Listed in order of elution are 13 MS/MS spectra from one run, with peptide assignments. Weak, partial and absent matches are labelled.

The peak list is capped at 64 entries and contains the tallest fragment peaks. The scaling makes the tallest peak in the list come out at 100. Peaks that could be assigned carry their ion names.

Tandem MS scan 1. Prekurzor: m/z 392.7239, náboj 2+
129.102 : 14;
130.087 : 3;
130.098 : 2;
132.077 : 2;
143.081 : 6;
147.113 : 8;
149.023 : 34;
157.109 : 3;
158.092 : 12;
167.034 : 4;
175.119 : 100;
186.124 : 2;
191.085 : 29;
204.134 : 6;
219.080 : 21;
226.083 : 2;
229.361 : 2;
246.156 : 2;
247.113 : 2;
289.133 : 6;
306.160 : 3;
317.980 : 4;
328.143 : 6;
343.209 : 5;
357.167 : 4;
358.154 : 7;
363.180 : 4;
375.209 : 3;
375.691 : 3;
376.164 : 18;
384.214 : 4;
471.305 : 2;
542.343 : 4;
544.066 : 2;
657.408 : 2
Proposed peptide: no reliable match

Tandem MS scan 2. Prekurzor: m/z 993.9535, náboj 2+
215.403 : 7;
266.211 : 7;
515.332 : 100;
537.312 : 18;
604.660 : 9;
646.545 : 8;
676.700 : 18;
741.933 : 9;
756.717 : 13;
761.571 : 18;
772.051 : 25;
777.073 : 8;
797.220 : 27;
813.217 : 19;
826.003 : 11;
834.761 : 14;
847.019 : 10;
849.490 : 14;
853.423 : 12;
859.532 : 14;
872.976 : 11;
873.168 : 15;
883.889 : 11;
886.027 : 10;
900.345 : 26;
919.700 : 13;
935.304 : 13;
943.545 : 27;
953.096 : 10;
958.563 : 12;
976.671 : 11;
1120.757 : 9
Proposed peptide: none found

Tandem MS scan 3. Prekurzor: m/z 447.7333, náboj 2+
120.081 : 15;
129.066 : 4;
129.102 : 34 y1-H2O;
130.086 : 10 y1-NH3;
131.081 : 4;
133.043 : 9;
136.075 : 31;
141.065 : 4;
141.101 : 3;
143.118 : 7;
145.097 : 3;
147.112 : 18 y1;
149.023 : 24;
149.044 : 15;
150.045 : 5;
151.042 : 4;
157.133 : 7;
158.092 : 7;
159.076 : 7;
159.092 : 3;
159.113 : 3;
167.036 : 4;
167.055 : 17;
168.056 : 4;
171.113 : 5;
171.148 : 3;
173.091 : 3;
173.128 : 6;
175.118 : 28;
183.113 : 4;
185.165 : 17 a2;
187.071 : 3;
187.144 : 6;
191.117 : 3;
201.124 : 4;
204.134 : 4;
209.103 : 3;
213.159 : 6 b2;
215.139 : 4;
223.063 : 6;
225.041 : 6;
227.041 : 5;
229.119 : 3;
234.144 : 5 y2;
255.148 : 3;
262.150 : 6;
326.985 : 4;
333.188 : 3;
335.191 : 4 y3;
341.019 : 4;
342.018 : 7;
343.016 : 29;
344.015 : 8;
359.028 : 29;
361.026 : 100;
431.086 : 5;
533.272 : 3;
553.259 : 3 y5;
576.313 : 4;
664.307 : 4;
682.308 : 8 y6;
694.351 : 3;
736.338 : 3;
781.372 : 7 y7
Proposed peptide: IVEMSTSK (90%)

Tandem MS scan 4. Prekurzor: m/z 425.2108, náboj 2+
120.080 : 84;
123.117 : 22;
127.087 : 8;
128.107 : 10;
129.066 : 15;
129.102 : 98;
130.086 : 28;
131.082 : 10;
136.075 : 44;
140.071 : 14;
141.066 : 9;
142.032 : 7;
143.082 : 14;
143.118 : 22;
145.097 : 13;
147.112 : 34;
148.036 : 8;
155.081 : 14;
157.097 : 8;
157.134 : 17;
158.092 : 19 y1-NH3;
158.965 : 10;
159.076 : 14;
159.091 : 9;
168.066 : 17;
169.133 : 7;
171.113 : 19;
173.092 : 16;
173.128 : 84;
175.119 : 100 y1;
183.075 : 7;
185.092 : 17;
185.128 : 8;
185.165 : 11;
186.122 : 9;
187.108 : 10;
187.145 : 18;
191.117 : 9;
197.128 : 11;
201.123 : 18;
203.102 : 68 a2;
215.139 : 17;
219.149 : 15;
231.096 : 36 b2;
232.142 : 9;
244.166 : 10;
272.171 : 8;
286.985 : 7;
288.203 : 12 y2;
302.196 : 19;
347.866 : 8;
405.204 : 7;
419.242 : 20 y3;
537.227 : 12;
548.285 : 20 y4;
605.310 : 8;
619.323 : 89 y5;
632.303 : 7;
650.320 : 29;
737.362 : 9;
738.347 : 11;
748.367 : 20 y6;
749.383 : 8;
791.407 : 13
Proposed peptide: TEAEMLR (95%)

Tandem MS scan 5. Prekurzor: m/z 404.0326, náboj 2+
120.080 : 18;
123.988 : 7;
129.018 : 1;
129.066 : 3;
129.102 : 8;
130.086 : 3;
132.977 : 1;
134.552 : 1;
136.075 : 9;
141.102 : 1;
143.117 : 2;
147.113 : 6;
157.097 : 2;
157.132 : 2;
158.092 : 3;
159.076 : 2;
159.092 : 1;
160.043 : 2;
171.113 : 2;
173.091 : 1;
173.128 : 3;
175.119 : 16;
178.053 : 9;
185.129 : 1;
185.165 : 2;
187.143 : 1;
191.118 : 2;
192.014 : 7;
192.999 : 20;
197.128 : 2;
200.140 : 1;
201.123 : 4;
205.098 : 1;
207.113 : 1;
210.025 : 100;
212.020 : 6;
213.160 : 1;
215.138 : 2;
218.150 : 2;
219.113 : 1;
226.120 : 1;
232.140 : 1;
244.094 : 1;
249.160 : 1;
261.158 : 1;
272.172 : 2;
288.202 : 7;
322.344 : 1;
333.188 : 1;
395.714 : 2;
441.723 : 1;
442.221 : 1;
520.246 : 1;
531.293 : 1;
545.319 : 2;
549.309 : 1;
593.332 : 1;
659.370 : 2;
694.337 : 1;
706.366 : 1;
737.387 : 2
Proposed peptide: no reliable match

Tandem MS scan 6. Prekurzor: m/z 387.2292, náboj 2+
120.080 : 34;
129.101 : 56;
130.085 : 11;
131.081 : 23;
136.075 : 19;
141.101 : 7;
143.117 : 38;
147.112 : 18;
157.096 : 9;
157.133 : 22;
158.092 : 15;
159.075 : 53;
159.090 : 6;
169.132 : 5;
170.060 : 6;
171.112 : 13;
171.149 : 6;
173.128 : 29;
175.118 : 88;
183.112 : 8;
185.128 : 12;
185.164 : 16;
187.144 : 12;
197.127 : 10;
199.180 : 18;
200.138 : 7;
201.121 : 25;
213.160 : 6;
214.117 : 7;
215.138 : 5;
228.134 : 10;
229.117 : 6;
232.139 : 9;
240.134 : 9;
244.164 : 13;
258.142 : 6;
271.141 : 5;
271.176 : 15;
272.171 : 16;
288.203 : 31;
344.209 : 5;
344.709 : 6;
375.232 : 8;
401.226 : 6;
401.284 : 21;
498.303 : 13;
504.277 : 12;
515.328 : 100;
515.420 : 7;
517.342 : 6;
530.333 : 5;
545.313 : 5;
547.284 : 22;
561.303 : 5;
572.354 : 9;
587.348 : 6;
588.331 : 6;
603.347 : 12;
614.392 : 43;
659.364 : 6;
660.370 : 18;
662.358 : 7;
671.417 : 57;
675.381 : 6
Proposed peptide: no confident match

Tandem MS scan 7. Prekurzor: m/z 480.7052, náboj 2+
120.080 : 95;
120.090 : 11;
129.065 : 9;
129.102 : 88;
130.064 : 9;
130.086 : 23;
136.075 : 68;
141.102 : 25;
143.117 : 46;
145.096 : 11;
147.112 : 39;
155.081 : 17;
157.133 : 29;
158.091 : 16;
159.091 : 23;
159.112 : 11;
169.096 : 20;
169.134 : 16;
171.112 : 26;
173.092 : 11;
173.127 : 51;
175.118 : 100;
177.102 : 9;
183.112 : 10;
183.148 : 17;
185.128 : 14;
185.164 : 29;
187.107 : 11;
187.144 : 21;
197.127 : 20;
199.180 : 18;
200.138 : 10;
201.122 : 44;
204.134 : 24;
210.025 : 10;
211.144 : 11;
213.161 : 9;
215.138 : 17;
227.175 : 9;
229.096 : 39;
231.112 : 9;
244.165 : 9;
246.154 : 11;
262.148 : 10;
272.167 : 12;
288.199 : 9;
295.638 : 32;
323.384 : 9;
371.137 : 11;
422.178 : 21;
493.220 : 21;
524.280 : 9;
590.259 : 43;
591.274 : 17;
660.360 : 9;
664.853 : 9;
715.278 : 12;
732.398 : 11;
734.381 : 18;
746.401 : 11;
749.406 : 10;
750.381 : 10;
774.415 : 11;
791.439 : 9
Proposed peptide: no confident match

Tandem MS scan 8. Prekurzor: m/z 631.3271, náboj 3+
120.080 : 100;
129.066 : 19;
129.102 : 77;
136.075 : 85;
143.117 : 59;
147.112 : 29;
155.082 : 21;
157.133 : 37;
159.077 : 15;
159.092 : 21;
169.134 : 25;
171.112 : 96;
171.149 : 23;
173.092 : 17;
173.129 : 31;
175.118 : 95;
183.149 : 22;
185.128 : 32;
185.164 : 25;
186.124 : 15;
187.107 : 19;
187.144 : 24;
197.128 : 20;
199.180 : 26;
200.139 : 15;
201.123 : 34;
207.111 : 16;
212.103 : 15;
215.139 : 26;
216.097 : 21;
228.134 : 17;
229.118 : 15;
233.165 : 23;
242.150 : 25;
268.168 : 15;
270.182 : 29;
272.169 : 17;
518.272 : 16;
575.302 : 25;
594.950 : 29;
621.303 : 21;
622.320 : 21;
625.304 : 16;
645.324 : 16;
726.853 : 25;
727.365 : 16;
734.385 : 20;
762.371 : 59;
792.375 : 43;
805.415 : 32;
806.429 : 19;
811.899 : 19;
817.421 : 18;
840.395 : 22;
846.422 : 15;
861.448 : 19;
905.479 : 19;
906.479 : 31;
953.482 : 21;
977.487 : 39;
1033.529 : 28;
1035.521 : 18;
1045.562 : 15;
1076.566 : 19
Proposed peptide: no reliable match

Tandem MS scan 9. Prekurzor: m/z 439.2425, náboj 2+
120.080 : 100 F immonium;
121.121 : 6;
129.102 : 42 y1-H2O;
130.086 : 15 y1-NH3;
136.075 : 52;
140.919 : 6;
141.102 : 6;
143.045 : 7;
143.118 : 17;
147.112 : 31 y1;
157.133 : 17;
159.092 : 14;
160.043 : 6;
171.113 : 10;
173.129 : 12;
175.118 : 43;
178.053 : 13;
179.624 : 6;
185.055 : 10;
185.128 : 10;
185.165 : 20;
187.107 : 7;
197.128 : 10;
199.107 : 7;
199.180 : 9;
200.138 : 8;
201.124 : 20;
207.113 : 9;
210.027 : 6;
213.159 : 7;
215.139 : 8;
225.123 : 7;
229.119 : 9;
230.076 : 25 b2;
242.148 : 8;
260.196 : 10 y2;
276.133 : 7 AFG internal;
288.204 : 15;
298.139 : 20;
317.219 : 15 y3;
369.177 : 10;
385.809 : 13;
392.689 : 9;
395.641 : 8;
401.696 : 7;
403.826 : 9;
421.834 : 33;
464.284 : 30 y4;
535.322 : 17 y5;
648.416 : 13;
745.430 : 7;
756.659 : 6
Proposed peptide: DNLAFGLK (95%)

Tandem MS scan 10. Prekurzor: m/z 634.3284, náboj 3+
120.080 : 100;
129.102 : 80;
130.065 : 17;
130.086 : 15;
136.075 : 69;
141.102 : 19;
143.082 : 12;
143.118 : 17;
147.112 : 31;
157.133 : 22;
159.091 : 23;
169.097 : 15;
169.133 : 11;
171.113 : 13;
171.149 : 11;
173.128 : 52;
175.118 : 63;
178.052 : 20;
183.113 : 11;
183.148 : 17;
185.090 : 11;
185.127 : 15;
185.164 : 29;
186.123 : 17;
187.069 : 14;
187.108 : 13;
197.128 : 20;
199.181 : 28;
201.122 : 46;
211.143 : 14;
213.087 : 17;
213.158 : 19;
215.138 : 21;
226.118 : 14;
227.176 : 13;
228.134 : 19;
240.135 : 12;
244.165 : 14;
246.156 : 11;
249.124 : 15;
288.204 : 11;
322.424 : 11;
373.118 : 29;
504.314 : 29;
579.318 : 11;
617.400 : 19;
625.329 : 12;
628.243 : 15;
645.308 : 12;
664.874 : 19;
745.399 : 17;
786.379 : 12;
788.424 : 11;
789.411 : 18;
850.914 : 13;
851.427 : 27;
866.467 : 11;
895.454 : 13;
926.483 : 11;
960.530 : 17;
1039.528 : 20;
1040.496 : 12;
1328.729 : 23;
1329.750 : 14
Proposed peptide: not identified

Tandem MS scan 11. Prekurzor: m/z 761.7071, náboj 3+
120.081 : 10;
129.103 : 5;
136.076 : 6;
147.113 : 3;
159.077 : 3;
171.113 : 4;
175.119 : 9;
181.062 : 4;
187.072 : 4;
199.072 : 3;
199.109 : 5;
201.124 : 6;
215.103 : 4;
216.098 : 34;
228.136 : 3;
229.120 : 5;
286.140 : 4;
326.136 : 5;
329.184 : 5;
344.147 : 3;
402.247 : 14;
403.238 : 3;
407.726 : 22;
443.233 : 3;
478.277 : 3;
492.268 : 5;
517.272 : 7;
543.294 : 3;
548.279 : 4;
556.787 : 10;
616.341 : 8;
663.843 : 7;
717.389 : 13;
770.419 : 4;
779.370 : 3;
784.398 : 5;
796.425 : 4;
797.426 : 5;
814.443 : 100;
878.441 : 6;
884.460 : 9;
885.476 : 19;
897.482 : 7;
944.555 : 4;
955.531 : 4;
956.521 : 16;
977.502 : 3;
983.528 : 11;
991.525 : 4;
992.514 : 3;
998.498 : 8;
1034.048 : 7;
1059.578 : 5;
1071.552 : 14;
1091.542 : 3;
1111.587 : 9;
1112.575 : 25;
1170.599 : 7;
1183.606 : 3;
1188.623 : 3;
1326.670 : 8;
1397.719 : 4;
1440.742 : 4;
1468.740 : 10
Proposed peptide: unknown
A peptide near this m/z would explain some peaks: SQLGDRLNVEVDAAPTVDLNR (3+), giving y1 175.119, b2 216.098, b3 329.184, y3 402.247, y4 517.272, y5 616.341, y6 717.389, b7 770.419, y7 814.443, b8 884.460, y8 885.476, y9 956.521, b9 983.528, b10 1112.575, b12 1326.670, b14 1468.740

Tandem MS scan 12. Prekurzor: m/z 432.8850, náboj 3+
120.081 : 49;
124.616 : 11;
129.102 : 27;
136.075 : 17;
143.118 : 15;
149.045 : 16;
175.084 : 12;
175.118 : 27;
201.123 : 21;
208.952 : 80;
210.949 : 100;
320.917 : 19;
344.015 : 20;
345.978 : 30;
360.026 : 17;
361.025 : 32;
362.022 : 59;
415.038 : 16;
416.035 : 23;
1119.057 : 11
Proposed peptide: unknown

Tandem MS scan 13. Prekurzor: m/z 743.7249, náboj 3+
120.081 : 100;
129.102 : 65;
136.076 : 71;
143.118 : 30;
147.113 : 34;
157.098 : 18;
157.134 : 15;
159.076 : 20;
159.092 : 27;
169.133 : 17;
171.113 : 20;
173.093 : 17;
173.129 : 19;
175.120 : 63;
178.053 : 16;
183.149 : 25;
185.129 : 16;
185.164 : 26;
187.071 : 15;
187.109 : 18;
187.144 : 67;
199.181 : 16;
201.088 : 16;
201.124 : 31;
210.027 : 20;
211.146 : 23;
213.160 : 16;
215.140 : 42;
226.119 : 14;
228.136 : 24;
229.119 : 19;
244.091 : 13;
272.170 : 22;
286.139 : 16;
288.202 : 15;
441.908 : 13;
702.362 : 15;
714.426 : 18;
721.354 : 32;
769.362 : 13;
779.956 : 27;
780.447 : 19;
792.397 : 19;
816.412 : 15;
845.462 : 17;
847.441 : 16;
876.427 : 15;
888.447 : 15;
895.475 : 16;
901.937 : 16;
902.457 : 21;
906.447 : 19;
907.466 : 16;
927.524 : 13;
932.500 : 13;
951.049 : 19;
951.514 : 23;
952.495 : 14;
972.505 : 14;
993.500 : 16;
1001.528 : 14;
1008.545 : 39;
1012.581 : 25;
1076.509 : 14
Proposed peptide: not identified

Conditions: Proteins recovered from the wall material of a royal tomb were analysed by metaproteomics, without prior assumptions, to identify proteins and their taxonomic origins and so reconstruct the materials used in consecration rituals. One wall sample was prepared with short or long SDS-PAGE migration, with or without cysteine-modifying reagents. Sample details: material: tomb wall material. Digest: trypsin. Acquired on Orbitrap Exploris 480.